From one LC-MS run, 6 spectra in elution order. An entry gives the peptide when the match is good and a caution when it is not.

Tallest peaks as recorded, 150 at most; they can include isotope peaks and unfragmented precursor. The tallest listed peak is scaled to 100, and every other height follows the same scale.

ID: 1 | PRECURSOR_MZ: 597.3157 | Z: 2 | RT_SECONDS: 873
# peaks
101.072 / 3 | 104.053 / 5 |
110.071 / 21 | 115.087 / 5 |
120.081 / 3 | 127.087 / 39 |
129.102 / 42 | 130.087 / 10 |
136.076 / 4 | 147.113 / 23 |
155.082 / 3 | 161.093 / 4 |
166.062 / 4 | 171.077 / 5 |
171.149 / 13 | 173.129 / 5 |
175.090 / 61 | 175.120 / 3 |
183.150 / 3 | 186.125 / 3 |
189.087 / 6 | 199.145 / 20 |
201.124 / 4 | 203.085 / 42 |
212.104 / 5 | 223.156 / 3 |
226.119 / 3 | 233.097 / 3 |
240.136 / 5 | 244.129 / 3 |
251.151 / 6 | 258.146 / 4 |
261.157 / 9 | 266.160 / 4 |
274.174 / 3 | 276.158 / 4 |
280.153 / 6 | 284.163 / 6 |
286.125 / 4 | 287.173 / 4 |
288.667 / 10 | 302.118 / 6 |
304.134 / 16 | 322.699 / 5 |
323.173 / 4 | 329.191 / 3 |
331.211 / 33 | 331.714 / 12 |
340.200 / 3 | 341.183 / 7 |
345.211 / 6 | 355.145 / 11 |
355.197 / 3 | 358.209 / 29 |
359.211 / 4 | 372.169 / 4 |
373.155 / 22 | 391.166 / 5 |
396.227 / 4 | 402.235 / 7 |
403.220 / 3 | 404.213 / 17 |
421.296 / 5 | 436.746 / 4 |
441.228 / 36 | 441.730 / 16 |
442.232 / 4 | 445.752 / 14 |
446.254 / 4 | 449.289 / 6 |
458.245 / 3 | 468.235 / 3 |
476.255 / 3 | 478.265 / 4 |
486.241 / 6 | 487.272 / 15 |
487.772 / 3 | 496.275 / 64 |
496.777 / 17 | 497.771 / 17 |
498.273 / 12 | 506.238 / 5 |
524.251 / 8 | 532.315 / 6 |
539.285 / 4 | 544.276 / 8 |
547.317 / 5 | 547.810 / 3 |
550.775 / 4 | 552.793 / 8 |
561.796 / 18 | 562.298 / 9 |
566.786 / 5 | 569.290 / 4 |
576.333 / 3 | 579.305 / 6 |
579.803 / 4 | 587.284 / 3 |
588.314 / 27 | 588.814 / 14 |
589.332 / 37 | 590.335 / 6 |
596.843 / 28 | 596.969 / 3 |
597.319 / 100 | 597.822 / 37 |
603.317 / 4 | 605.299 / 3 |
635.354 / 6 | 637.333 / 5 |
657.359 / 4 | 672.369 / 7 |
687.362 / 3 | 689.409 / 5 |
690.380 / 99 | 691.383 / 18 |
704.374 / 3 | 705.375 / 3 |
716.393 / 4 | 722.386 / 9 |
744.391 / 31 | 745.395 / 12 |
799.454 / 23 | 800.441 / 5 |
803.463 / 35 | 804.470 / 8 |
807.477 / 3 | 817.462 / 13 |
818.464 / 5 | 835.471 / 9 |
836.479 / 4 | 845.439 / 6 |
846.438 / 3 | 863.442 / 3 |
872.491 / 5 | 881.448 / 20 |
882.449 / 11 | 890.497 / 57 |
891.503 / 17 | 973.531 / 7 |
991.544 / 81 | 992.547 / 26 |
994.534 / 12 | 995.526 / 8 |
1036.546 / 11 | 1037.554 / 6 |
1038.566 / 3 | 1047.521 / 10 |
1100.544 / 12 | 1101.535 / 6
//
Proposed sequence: AMTSITGKGAEK [very strong, 99%]
Calculated monoisotopic mass: 1192.6122 Da | Precursor error: +3.9 ppm | Matched intensity: 51% | Precursor neutral mass: 1192.617 Da | Peptide ends: one end was not made by the enzyme
What each peak is:
104.053 → immonium M
129.102 → y1-H2O
130.087 → y1-NH3
147.113 → y1
161.093 → int TS-CO
171.077 → int TS-H2O
173.129 → int SI-CO
175.090 → a2
186.125 → int GK
189.087 → int TS
201.124 → int SI
203.085 → b2
233.097 → int MT
258.146 → y2-H2O
276.158 → y2
286.125 → b3-H2O
287.173 → int TGK
304.134 → b3
373.155 → b4-H2O
391.166 → b4
402.235 → y8++
403.220 → int TSIT
404.213 → y4
436.746 → y9-H2O++
445.752 → y9++
446.254 → y9++ M+1
486.241 → b5-H2O
487.272 → y10-H2O++
487.772 → y10-H2O++ M+1
496.275 → y10++
496.777 → y10++ M+1
532.315 → y5
552.793 → y11-H2O++
561.796 → y11++
562.298 → y11++ M+1
587.284 → b6-H2O
588.314 → prec-H2O++
588.814 → prec-H2O++ M+1
589.332 → y6
590.335 → y6 M+1
605.299 → b6
672.369 → y7-H2O
690.380 → y7
691.383 → y7 M+1
803.463 → y8
804.470 → y8 M+1
872.491 → y9-H2O
890.497 → y9
891.503 → y9 M+1
973.531 → y10-H2O
991.544 → y10
992.547 → y10 M+1
1047.521 → b11

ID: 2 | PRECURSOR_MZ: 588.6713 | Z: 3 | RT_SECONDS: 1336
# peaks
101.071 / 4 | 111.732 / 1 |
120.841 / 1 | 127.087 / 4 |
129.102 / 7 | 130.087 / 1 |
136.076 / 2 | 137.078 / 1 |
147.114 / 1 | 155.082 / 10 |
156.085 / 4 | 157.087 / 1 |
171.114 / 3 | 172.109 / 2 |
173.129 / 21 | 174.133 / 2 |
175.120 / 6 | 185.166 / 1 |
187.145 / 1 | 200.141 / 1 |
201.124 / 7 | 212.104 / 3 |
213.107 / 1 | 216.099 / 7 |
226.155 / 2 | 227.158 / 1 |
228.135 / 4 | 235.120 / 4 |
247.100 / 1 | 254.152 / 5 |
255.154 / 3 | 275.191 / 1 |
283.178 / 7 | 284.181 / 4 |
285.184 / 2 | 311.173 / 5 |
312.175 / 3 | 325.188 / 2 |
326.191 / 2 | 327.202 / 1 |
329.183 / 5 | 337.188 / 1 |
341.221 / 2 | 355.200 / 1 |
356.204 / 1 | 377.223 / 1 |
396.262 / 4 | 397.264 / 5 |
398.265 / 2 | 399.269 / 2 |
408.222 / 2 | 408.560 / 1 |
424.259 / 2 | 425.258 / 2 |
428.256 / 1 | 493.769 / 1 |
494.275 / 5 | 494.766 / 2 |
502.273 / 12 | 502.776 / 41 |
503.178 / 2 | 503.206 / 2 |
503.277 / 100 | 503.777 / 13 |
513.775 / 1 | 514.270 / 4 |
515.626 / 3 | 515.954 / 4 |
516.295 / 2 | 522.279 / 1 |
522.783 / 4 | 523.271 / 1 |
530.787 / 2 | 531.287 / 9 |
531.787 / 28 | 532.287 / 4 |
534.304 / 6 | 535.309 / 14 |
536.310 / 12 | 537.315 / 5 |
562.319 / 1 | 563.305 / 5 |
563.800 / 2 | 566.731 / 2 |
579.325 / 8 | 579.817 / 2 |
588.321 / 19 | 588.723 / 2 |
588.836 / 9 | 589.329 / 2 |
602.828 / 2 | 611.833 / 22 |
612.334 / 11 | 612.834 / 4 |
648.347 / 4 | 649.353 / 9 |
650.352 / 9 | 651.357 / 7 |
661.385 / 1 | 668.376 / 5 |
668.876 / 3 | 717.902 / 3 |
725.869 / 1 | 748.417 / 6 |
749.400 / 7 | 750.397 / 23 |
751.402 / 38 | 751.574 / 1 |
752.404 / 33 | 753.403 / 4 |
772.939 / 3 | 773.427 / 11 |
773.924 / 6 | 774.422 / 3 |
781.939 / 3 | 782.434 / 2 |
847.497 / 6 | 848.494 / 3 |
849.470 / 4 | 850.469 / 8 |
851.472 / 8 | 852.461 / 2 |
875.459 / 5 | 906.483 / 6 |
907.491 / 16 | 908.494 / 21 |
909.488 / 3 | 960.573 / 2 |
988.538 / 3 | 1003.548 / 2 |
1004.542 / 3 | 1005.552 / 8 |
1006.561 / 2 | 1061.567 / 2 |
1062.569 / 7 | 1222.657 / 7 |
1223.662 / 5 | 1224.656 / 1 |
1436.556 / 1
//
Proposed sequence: TVQVIPHITNEIKDR with an M+1 precursor [very strong, 99%]
Calculated monoisotopic mass: 1761.9737 Da | Matched intensity: 18% | Precursor neutral mass: 1762.992 Da (M+1 peak)
What each peak is:
101.071 → immonium Q
173.129 → a2
174.133 → a2 M+1
175.120 → y1
201.124 → b2
311.173 → b3-H2O
329.183 → b3
428.256 → b4
563.305 → y9++
602.828 → y10-H2O++
611.833 → y10++
612.334 → y10++ M+1
612.834 → y10++ M+2
668.376 → y11++
668.876 → y11++ M+1
717.902 → y12++
772.939 → y13-H2O++
773.427 → y13-NH3++
773.924 → y13-NH3++ M+1
774.422 → y13-NH3++ M+2
781.939 → y13++
782.434 → y13++ M+1
875.459 → y7
988.538 → y8
1222.657 → y10
1223.662 → y10 M+1
1224.656 → y10 M+2

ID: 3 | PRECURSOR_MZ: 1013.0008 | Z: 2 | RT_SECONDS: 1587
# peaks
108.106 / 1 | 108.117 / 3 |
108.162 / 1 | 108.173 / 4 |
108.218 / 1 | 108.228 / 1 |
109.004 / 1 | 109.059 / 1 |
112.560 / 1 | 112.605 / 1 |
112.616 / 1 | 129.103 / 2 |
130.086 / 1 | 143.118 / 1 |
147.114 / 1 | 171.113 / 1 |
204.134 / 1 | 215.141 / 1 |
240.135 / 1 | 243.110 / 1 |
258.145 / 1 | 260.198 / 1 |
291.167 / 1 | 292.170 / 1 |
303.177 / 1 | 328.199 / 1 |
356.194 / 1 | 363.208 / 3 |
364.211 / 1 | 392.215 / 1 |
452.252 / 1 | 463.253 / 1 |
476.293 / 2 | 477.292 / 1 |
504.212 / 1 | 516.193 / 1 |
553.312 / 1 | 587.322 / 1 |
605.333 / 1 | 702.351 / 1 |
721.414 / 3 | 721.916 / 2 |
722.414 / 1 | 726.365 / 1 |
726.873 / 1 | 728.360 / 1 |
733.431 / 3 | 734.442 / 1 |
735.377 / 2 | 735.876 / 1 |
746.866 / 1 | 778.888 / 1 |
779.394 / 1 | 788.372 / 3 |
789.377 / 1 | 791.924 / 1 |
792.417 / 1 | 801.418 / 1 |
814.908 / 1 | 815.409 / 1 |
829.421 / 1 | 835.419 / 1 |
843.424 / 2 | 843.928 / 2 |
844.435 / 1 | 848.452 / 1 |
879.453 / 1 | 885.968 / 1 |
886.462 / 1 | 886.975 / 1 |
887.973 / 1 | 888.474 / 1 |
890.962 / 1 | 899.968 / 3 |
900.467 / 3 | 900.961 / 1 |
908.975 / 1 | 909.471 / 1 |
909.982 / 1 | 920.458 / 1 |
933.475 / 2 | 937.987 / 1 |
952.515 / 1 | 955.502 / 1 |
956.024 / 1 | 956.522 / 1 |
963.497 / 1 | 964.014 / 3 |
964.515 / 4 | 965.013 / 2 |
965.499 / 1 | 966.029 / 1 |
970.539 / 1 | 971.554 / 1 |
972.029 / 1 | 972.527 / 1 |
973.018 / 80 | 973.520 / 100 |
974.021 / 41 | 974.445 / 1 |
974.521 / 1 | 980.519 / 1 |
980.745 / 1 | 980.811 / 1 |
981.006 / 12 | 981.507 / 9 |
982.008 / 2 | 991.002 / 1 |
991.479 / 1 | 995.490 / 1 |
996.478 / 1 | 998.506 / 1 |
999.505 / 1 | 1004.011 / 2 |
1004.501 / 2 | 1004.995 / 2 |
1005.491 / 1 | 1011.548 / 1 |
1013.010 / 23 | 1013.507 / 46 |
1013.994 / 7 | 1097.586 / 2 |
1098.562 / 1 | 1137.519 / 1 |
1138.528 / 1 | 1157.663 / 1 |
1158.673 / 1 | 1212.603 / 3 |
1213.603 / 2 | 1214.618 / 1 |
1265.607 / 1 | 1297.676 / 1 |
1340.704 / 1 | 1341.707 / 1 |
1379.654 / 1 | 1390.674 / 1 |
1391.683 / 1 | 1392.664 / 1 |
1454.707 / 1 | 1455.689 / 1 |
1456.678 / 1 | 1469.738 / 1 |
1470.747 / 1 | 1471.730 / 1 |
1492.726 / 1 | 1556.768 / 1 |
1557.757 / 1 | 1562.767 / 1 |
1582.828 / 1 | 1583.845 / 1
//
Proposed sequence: ANGLITPFRPMSM[Oxidation]EATSGK with an M+1 precursor [very weak, 15%] / ANGLITPFR[Deamidated]PM[Oxidation]SMEATSGK [very weak, 10%] / ANGLITPFR[Deamidated]PMSM[Oxidation]EATSGK [very weak, 10%]
Precursor neutral mass: 2023.987 Da (M+1 peak)
What each peak is (top candidate):
129.103 → y1-H2O
130.086 → y1-NH3
147.114 → y1
204.134 → y2
243.110 → b3
291.167 → y3
292.170 → y3 M+1
328.199 → a4
356.194 → b4
392.215 → y4
452.252 → b5-NH3
463.253 → y5

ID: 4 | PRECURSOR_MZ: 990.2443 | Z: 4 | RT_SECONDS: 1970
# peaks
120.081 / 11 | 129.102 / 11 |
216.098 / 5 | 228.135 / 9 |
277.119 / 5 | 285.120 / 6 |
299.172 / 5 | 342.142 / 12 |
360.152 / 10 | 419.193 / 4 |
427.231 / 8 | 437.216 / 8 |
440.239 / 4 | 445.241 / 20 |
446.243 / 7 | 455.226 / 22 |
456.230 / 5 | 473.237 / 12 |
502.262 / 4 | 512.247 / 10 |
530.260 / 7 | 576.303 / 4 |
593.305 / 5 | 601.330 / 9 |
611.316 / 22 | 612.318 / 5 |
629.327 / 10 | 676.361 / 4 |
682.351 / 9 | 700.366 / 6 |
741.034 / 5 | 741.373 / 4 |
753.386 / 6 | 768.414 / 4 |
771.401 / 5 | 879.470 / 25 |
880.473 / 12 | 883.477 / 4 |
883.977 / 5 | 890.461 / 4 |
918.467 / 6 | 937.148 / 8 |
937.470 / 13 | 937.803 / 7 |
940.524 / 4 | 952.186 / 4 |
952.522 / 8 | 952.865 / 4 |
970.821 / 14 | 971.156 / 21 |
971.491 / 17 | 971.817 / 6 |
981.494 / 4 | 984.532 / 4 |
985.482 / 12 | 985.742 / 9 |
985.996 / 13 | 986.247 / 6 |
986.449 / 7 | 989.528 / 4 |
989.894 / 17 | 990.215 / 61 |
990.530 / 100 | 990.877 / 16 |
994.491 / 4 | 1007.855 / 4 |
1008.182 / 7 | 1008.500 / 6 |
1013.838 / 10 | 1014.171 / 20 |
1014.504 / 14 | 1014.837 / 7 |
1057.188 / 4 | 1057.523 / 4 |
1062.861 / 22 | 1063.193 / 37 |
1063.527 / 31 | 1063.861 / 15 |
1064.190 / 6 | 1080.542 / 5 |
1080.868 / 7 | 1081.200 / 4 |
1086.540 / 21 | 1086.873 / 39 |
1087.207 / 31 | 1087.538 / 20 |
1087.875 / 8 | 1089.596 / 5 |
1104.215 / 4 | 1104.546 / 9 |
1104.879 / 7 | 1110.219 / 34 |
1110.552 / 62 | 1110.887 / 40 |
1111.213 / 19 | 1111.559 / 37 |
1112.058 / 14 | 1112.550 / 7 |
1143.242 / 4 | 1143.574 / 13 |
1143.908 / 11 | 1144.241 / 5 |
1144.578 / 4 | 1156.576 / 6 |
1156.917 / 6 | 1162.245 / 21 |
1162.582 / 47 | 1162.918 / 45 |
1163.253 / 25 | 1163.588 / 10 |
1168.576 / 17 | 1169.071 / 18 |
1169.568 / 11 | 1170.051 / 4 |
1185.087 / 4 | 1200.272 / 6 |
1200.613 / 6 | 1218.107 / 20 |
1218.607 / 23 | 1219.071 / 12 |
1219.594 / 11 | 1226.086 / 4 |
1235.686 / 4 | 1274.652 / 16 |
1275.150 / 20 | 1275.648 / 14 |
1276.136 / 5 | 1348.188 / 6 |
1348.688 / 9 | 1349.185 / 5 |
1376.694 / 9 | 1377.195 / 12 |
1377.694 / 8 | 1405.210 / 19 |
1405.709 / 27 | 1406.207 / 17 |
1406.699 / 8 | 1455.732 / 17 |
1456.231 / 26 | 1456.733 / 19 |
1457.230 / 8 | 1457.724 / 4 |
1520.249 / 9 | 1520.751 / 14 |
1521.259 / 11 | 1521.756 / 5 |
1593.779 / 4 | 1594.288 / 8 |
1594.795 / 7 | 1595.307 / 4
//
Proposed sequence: GGTSGIGVAAFETGGFIVDGGHTFGEGKDKIDFRPSSASK with an M+1 precursor [very strong, 99%]
Calculated monoisotopic mass: 3955.9341 Da | Matched intensity: 73% | Precursor neutral mass: 3956.948 Da (M+1 peak)
What each peak is:
120.081 → immonium F
129.102 → y1-H2O
216.098 → b3
228.135 → int GIG
277.119 → int FE
285.120 → b4-H2O
299.172 → int GVAA
342.142 → b5-H2O
360.152 → b5
419.193 → int AAFE
440.239 → y8++
445.241 → a6
446.243 → a6 M+1
455.226 → b6-H2O
456.230 → b6-H2O M+1
473.237 → b6
502.262 → a7
512.247 → b7-H2O
530.260 → b7
576.303 → y6
601.330 → a8
611.316 → b8-H2O
612.318 → b8-H2O M+1
629.327 → b8
682.351 → b9-H2O
700.366 → b9
741.034 → y21+++
741.373 → y21+++ M+1
753.386 → b10-H2O
768.414 → y14++
771.401 → b10
879.470 → y8
880.473 → y8 M+1
918.467 → b11
937.148 → y27+++
970.821 → y28+++
971.156 → y28+++ M+1
971.491 → y28+++ M+2
971.817 → y28+++ M+3
985.482 → prec-H2O++++
985.742 → prec-NH3++++
985.996 → prec-NH3++++ M+1
986.247 → prec-NH3++++ M+2
994.491 → y9
1013.838 → y29+++
1014.171 → y29+++ M+1
1014.504 → y29+++ M+2
1014.837 → y29+++ M+3
1062.861 → y30+++
1063.193 → y30+++ M+1
1063.527 → y30+++ M+2
1063.861 → y30+++ M+3
1086.540 → y31+++
1086.873 → y31+++ M+1
1087.207 → y31+++ M+2
1087.538 → y31+++ M+3
1110.219 → y32+++
1110.552 → y32+++ M+1
1110.887 → y32+++ M+2
1111.213 → y32+++ M+3
1143.242 → y33+++
1143.574 → y33+++ M+1
1143.908 → y33+++ M+2
1144.241 → y33+++ M+3
1162.245 → y34+++
1162.582 → y34+++ M+1
1162.918 → y34+++ M+2
1163.253 → y34+++ M+3
1168.576 → y22++
1169.071 → y22++ M+1
1169.568 → y22++ M+2
1218.107 → y23++
1218.607 → y23++ M+1
1235.686 → y11
1274.652 → y24++
1275.150 → y24++ M+1
1275.648 → y24++ M+2
1348.188 → y25++
1348.688 → y25++ M+1
1349.185 → y25++ M+2
1376.694 → y26++
1377.195 → y26++ M+1
1377.694 → y26++ M+2
1405.210 → y27++
1405.709 → y27++ M+1
1406.207 → y27++ M+2
1406.699 → y27++ M+3
1455.732 → y28++
1456.231 → y28++ M+1
1456.733 → y28++ M+2
1457.230 → y28++ M+3
1520.249 → y29++
1520.751 → y29++ M+1
1521.259 → y29++ M+2
1521.756 → y29++ M+3
1593.779 → y30++
1594.288 → y30++ M+1
1594.795 → y30++ M+2
1595.307 → y30++ M+3

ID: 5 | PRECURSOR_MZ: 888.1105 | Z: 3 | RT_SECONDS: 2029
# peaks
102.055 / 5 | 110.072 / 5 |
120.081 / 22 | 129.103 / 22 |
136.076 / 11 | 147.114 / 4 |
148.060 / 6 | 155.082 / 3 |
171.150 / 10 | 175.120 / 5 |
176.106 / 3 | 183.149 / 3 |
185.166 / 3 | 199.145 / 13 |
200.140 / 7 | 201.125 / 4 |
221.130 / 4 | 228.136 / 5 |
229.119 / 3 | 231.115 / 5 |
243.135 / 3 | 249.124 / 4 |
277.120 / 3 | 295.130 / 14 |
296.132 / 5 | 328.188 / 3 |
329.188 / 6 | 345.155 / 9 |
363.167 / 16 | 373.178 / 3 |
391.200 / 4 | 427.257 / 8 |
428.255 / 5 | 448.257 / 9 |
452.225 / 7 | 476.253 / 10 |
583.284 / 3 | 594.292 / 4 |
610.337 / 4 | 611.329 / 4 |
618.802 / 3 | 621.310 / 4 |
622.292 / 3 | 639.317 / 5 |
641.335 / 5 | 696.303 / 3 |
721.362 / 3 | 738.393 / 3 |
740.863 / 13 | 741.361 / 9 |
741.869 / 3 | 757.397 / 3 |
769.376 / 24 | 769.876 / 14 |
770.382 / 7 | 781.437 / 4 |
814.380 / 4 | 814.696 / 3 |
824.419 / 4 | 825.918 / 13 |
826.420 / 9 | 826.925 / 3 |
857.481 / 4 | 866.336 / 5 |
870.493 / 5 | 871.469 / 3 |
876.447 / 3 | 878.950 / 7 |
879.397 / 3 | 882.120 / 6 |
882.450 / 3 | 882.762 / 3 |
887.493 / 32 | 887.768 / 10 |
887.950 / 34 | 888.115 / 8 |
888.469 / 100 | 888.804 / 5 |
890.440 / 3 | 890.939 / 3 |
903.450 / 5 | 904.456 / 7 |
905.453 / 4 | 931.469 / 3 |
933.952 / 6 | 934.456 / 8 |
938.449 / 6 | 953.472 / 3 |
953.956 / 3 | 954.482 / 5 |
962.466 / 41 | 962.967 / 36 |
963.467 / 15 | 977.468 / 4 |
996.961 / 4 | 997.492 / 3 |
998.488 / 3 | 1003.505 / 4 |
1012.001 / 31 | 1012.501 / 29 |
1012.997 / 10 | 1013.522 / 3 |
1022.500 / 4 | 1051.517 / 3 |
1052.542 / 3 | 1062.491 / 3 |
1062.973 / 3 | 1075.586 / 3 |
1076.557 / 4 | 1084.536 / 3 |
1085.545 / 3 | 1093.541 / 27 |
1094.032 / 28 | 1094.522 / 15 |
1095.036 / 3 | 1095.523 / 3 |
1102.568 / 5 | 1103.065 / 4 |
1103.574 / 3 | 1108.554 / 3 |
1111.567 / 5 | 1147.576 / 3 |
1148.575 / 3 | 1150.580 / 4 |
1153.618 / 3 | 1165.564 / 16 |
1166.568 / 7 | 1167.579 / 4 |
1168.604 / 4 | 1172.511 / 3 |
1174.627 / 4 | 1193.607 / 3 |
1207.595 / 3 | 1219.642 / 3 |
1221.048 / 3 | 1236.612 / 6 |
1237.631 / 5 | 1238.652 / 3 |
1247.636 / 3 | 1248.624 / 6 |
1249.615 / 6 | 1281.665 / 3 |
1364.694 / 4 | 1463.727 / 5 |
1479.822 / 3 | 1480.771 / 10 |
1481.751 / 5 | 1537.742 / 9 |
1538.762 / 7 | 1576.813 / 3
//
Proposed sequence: FTNLYVGSEIGPFAGGINKEDNYR with an M+1 precursor [very strong, 99%]
Calculated monoisotopic mass: 2660.2871 Da | Matched intensity: 47% | Precursor neutral mass: 2661.310 Da (M+1 peak)
What each peak is:
102.055 → immonium E
120.081 → immonium F
136.076 → immonium Y
155.082 → int GP
175.120 → y1
200.140 → int NL-CO
221.130 → a2
228.136 → int NL
231.115 → b2-H2O
243.135 → int EI
249.124 → b2
345.155 → b3-H2O
363.167 → b3
391.200 → int NLY
448.257 → a4
452.225 → y3
476.253 → b4
583.284 → y10++
618.802 → y11++
621.310 → b5-H2O
622.292 → b5-NH3
639.317 → b5
696.303 → y5
721.362 → b6-NH3
738.393 → b6
740.863 → y13++
741.361 → y13++ M+1
741.869 → y13++ M+2
769.376 → y14++
769.876 → y14++ M+1
770.382 → y14++ M+2
825.918 → y15++
826.420 → y15++ M+1
826.925 → y15++ M+2
887.768 → prec+++
890.440 → y16++
890.939 → y16++ M+1
933.952 → y17++
934.456 → y17++ M+1
938.449 → y7
953.472 → y18-H2O++
953.956 → y18-NH3++
962.466 → y18++
962.967 → y18++ M+1
963.467 → y18++ M+2
1012.001 → y19++
1012.501 → y19++ M+1
1012.997 → y19++ M+2
1051.517 → y8
1084.536 → y20-H2O++
1093.541 → y20++
1108.554 → y9
1165.564 → y10
1166.568 → y10 M+1
1167.579 → y10 M+2
1236.612 → y11
1248.624 → y23-H2O++
1537.742 → y14

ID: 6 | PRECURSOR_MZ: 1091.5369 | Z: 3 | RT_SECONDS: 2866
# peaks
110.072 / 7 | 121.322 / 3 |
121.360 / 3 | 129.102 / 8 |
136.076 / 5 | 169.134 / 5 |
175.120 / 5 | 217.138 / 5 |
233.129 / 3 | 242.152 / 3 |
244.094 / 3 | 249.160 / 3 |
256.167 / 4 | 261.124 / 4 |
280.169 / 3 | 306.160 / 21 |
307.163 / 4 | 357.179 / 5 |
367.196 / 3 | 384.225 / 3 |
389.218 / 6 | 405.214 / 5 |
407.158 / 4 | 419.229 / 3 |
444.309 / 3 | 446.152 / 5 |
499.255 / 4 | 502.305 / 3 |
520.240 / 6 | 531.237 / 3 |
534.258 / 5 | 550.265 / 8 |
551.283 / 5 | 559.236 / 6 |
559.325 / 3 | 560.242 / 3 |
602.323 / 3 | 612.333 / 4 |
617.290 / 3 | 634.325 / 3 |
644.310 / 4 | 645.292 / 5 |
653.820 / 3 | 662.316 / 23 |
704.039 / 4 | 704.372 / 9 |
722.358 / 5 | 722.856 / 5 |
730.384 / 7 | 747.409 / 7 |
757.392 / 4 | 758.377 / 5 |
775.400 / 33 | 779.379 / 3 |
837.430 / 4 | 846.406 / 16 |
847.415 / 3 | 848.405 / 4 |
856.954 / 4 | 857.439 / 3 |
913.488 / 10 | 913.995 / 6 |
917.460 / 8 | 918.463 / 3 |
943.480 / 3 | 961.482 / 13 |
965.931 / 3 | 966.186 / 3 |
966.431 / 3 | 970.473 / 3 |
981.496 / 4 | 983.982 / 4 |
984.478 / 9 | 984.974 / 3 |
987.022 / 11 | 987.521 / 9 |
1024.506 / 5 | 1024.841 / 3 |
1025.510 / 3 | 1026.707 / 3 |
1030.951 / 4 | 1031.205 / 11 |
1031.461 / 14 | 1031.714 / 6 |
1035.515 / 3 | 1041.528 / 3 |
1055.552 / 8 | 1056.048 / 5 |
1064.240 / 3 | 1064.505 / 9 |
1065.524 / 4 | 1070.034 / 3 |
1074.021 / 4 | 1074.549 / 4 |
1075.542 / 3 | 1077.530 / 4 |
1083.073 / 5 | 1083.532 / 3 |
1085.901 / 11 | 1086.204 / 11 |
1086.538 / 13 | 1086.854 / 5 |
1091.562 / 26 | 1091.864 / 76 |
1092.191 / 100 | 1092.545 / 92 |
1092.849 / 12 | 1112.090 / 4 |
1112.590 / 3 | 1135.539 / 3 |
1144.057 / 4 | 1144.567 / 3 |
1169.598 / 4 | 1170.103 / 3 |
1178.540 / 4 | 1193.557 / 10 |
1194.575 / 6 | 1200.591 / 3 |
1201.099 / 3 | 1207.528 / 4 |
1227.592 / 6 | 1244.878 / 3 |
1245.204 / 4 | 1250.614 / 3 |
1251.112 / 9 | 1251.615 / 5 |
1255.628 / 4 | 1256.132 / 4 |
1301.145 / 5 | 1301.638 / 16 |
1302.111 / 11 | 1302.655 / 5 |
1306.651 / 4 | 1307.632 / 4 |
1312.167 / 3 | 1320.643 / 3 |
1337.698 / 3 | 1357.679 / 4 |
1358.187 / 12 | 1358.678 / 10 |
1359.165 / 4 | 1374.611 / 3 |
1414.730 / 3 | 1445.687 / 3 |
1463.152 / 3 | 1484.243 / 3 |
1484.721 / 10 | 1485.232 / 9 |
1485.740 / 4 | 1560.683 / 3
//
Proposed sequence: SDENLLTTLDTYLASGIHIGTQQKTEDMR with a sodium ion in place of a proton (+21.982 Da) (unlocalised) [weak, 40%]
Precursor neutral mass: 3271.589 Da
What each peak is:
110.072 → immonium H
136.076 → immonium Y
175.120 → y1
306.160 → y2
307.163 → y2 M+1
446.152 → b4
559.236 → b5
560.242 → b5 M+1
653.820 → y11++
722.358 → y12++
722.856 → y12++ M+1
779.379 → y6
970.473 → b9-NH3
983.982 → b18++
984.478 → b18++ M+1
984.974 → b18++ M+2
1024.506 → y18++
1193.557 → y10
1207.528 → b11-H2O
1250.614 → y22++
1251.112 → y22++ M+1
1251.615 → y22++ M+2
1301.145 → y23++
1306.651 → y11
1357.679 → y24++
1358.187 → y24++ M+1
1358.678 → y24++ M+2
1484.243 → b27++

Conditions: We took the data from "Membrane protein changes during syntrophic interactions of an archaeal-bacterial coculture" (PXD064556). Species in the dataset: Nitratidesulfovibrio vulgaris str. Hildenborough and Methanococcus maripaludis S2. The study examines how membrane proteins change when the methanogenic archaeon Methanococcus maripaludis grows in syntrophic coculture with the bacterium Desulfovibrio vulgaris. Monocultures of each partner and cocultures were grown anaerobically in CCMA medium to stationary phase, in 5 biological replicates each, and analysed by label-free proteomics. Recorded for this sample: treatment: monoculture; material: whole cells; medium: CCMA medium, anaerobic, 37 °C; time: stationary phase. Proteolysis: trypsin. Recorded with HCD fragmentation (instrument: Orbitrap Exploris 480).